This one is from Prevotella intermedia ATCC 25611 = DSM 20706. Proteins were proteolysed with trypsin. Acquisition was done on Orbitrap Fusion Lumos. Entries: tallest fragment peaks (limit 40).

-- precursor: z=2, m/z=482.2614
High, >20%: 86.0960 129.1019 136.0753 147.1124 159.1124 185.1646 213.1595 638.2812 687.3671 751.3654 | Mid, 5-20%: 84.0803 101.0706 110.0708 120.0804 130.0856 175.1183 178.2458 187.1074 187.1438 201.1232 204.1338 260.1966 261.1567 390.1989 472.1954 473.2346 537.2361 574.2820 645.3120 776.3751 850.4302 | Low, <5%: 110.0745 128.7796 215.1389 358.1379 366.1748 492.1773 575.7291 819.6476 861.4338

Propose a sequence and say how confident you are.
LVLTM(+15.99)NEK
Probability: 0.99
Competing matches: none in contention

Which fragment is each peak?
imm K-NH3	84.0803
imm L/I	86.0960
y1-H2O	129.1019
y1-NH3	130.0856
y1	147.1124
a2	185.1646
int. LT-CO	187.1438
b2	213.1595
int. LT	215.1389
y3	390.1989
y4-CH4SO	473.2346
int. TM(+15.99)NE	492.1773
y4	537.2361
y5-CH4SO	574.2820
y5	638.2812
y6-CH4SO	687.3671
y6	751.3654
y7	850.4302